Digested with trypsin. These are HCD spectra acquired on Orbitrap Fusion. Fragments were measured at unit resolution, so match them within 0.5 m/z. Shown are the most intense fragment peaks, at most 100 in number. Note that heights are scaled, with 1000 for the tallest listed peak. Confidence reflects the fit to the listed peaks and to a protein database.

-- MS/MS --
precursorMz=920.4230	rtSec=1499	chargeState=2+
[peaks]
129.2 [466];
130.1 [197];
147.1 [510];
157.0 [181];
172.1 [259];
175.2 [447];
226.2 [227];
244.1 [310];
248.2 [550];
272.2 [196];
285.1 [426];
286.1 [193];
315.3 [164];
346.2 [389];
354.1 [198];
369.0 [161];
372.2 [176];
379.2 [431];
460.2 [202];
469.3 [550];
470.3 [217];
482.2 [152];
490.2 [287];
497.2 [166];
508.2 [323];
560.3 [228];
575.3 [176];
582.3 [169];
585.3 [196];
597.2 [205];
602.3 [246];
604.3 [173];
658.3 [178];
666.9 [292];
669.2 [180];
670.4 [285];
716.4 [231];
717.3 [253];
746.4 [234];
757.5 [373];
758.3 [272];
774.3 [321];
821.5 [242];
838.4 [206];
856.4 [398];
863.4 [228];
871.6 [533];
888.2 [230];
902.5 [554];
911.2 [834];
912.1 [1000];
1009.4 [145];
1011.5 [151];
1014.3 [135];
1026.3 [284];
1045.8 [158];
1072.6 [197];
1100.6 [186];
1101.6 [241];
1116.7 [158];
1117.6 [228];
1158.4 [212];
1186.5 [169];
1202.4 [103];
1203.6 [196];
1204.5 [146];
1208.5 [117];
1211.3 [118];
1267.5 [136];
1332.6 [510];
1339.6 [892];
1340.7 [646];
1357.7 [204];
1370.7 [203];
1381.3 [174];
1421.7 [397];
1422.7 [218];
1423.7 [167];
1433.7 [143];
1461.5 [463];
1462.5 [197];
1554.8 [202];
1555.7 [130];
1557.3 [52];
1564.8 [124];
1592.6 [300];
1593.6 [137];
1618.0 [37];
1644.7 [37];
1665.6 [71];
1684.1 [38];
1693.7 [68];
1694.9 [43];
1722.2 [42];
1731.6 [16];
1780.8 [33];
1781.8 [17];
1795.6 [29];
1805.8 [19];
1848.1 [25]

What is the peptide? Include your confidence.
RPTGMLTNSNMEEMTK
Confidence: very strong, 99%

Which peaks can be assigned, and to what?
147.1 = y1 +K; 248.2 = y2 +T; 379.2 = y3 +M; 508.2 = y4 +E; 1684.1 = y15; 757.5 = b7; 871.6 = b8 +N; 1072.6 = b10 +SN; 1203.6 = b11 +M; 1332.6 = b12 +E; 666.9 = b12++; 1461.5 = b13 +E; 1592.6 = b14 +M; 1693.7 = b15 +T; 490.2 = y4-H2O; 1186.5 = b11-NH3; 129.2 = a1; 226.2 = a2; 1433.7 = a13; 1564.8 = a14; 911.2 = precursor-H2O++; 1204.5 = b11 13C; 1462.5 = b13 13C; 1593.6 = b14 13C

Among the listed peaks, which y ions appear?
y1, y2, y3, y4 and y15.

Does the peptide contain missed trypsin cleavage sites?
None were missed.